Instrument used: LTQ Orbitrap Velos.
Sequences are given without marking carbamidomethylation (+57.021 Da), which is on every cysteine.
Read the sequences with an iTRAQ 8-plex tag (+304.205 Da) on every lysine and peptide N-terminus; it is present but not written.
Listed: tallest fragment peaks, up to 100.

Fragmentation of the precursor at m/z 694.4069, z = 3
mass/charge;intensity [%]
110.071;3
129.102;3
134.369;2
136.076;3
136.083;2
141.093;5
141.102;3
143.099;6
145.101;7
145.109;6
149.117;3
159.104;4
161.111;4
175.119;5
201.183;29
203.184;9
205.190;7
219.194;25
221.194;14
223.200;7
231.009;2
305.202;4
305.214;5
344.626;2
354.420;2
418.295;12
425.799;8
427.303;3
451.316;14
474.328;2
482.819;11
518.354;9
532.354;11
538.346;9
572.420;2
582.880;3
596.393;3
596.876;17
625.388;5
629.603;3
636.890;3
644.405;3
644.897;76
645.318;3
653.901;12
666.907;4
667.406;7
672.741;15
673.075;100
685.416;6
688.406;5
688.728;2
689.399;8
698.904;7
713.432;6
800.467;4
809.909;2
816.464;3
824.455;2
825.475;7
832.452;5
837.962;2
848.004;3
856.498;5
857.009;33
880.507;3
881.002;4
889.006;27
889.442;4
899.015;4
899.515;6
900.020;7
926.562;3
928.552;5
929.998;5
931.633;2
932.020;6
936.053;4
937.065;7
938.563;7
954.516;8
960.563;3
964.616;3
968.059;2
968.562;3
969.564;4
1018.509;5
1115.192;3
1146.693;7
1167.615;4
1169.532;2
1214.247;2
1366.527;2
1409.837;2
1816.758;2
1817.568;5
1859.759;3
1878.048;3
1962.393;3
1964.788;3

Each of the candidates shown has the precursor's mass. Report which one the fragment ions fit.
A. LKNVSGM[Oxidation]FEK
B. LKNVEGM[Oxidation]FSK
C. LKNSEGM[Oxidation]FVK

The peptide is LKNVEGM[Oxidation]FSK (B).

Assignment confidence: high, 99%
Peak assignments: 305.214 [whole tag], 418.295 [b(1)], 425.799 [b(2)++], 451.316 [y(1)], 482.819 [b(3)++], 532.354 [b(4)++], 538.346 [y(2)], 596.876 [b(5)++], 625.388 [b(6)++], 667.406 [y(3)-H2O], 673.075 [precursor-CH4SO+++], 685.416 [y(3)], 688.406 [precursor-H2O+++], 688.728 [precursor-NH3+++], 698.904 [b(7)++], 825.475 [y(5)-CH4SO], 832.452 [y(4)], 954.516 [y(6)-CH4SO], 1018.509 [y(6)], 1167.615 [y(8)-CH4SO]